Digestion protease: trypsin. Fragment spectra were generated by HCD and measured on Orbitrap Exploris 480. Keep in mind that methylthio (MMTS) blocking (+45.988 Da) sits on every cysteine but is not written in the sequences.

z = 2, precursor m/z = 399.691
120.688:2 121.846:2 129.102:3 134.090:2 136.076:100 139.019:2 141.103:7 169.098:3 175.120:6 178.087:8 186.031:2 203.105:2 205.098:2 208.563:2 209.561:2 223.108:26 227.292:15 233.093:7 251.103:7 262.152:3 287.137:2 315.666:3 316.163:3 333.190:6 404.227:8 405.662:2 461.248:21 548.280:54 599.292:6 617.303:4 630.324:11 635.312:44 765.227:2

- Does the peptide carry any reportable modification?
  None to report.

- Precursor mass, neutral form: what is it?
  Using (m/z − 1.00728) × 2, the mass is 797.367 Da.

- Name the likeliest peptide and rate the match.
  1) YSSGAASR: very strong

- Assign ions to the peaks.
  136.076 is immonium Y, 175.120 is y1, 223.108 is a2, 233.093 is b2-H2O, 251.103 is b2, 262.152 is y2, 287.137 is internal SGAA, 316.163 is y3-NH3, 333.190 is y3, 404.227 is y4, 461.248 is y5, 548.280 is y6, 617.303 is y7-H2O, 635.312 is y7

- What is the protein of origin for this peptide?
  Peptidyl-prolyl cis-trans isomerase CYP65 (CYP65, Q9FJX0), residues 309 to 316 (shared; other genes: 3).

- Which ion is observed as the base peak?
  The annotation at m/z 136.076 is immonium Y, which stands for the immonium ion of tyrosine.

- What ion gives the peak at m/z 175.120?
  m/z 175.120 is identified as y1, representing the last residue (R), charge 1+.

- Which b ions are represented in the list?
  b2.